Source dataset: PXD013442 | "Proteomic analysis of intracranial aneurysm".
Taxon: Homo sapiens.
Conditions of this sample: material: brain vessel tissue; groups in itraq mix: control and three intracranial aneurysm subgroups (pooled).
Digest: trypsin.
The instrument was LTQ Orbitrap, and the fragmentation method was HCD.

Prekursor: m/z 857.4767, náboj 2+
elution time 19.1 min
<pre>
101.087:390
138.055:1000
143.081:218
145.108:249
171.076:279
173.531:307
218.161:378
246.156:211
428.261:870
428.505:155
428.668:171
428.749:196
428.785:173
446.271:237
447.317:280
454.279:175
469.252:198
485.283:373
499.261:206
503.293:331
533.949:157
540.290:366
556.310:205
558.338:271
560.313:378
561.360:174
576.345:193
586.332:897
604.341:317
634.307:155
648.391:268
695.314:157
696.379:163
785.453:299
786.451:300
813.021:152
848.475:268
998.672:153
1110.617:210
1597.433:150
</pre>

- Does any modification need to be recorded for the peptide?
  Yes. Reportable: an iTRAQ 4-plex tag on the N-terminus and an iTRAQ 4-plex tag on K12.

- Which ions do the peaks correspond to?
  y(2) +K(itraq4)R 447.317 | y(3) +N 561.360 | y(4) +S 648.391 | y(5) +H 785.453 | y(8) +PEV 1110.617 | b(1) +(itraq4)-T 246.156 | b(3) +LS 446.271 | b(4) +G 503.293 | b(5) +T 604.341 | b(3)-H2O 428.261 | b(4)-H2O 485.283 | b(5)-H2O 586.332 | a(1) 218.161 | a(5) 576.345 | prec-H2O 2+ 848.475 | cleaved tag 145.108 | y(5) M+1 786.451

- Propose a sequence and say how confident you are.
  1. (itraq4)-TLSGTPEVHSNK(itraq4)R, 99%

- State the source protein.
  Collagen alpha-3(VI) chain (COL6A3, P12111), residues 626 to 638.

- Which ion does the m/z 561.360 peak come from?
  Identity of m/z 561.360: y(3) - the last 3 residues (NKR), charge 1+.